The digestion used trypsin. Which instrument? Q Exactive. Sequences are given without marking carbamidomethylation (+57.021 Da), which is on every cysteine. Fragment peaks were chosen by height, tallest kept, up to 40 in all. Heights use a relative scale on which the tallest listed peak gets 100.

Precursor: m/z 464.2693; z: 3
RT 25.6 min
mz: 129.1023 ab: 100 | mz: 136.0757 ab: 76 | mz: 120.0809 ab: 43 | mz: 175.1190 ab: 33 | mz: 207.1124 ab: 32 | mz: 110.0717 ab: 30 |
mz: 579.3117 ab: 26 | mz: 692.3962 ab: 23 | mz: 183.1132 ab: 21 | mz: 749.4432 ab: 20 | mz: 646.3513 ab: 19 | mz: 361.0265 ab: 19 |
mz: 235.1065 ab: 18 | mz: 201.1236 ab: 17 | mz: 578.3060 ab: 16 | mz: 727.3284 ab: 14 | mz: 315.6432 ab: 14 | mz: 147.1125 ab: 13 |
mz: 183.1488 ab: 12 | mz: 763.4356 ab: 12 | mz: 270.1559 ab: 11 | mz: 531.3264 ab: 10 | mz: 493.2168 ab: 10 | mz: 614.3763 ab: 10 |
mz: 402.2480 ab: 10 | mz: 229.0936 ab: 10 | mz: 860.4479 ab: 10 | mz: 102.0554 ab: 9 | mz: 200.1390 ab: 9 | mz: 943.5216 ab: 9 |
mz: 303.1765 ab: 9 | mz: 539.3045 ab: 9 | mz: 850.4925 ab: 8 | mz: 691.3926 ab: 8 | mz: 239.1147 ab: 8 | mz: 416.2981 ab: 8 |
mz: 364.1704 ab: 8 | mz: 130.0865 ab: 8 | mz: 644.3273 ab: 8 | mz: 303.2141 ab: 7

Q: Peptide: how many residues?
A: Its length is 13 residues.

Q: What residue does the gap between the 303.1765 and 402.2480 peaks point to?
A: Between the peaks lies a gap of 99.0715, matching valine (V), for which the residue mass is 99.0684.

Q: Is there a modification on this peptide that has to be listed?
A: None to report.

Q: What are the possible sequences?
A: AKNNITPLHVAGR 0.99

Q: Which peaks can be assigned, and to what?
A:
175.12	y1
110.07	imm(H)
183.11	b2-NH3
749.44	y7
270.16	y5^2+
402.25	y4
200.14	b2
303.18	y3
539.30	y5
850.49	y8

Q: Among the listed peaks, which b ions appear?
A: b2.

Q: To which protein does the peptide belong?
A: Ankyrin (DPMN_032706, A0A9D4RKC4), residues 241 to 253.

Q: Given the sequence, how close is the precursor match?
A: m/z calculated: 464.2686. Resulting error: +1.4 ppm.